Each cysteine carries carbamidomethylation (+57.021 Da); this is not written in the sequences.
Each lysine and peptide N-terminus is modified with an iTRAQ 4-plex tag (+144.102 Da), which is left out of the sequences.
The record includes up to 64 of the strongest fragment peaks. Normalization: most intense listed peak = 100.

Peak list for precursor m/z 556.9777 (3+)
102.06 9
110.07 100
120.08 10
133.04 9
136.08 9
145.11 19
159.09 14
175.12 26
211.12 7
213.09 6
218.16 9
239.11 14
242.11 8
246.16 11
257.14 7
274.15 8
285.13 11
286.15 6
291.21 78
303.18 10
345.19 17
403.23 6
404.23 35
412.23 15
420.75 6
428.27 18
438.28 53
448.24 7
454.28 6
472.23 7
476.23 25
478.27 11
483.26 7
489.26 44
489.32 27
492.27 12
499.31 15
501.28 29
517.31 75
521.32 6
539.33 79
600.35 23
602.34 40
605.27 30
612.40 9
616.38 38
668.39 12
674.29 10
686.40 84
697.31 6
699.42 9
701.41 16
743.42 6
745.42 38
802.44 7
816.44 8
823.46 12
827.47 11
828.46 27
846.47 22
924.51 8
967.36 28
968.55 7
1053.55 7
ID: TTGIVETHFTFK
ID confidence: secure, 99%
Elemental formula: C72[13C]6H121N17[15N]2O21
Precursor error: -0.8 ppm
Cleavages seen: 10 of 11
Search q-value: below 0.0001
Residues whose order the peaks leave open: T2-G3
Matched peaks: 102.06 = imm E, 110.07 = imm H, 120.08 = imm F, 145.11 = intact tag, 211.12 = internal-TH-CO, 218.16 = a1, 239.11 = internal-TH, 246.16 = b1, 257.14 = internal-HF-CO, 285.13 = internal-HF, 291.21 = y1, 403.23 = y5-H2O++, 404.23 = b3, 412.23 = y5++, 438.28 = y2, 483.26 = b8-H2O++, 489.32 = a4, 492.27 = b8++, 517.31 = b4, 521.32 = y3-H2O, 539.33 = y3, 616.38 = b5, 668.39 = y4-H2O, 686.40 = y4, 745.42 = b6, 823.46 = y5, 828.46 = b7-H2O, 846.47 = b7, 924.51 = y6, 1053.55 = y7

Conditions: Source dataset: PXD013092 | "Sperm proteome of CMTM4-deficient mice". The material is from Mus musculus. Protease used: trypsin. The mass spectrometer was Q Exactive.